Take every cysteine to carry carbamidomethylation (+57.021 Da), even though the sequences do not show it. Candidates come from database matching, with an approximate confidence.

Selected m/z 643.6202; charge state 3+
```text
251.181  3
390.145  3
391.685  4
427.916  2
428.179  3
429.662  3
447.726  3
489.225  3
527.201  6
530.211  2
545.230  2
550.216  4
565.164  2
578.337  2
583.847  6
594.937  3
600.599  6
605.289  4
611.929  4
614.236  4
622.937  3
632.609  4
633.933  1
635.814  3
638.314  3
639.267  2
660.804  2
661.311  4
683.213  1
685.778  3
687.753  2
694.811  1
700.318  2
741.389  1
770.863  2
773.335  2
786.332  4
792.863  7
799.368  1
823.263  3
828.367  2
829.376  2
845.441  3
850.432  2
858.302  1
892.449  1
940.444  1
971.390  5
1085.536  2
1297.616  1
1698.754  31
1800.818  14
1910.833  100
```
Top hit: ETGGTYHVILDESHY(ph)K
How sure: 0.99
Elemental formula: C82H122N21O31P
Calculated mass: 1927.8353 Da
Error: +1.8 ppm
Intensity explained: 23%
Backbone bonds with an ion: 8 of 15
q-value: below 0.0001
Precursor neutral mass: 1927.839 Da
Ions assigned:
  390.145 y2
  428.179 b5-H2O
  429.662 y6^2
  527.201 y3
  614.236 y4
  660.804 y10^2
  792.863 y12^2
  858.302 y6
  940.444 b9-H2O
  971.390 y7
  1297.616 b12-H2O
  1698.754 y14

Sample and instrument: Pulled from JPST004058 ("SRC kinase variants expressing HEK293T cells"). organism=Homo sapiens. Experimental condition: strain: HEK293T; material: cell lysate; extract: TiO2 phosphopeptide enrichment. The proteins were cleaved with trypsin.